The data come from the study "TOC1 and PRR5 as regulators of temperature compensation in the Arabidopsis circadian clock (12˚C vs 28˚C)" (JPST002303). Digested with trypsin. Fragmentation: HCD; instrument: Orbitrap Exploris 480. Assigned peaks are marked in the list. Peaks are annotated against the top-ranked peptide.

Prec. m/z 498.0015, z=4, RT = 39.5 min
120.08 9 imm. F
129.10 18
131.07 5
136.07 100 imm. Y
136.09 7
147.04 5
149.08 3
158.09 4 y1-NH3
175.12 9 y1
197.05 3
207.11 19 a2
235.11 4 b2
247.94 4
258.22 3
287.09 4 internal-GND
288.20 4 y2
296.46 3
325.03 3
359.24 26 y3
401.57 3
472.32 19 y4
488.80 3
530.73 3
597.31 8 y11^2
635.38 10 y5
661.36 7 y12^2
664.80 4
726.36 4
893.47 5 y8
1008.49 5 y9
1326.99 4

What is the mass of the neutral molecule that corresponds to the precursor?
From (m/z − 1.00728) × 4 we get 1987.977 Da.

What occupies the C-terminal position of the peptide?
Arginine, written R.

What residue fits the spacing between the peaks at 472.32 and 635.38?
The residue mass of tyrosine (Y) is 163.06, which matches the gap of 163.06.

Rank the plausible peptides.
  YAGNDFKGKDGSNYIALR [almost certain, 99%]

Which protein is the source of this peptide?
20 kDa chaperonin, chloroplastic (CPN20, O65282), residues 227 to 244.

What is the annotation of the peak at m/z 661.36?
The peak at m/z 661.36 is the ion y12^2, which here means the last 12 residues (KGKDGSNYIALR), charge 2+.

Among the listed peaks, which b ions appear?
b2.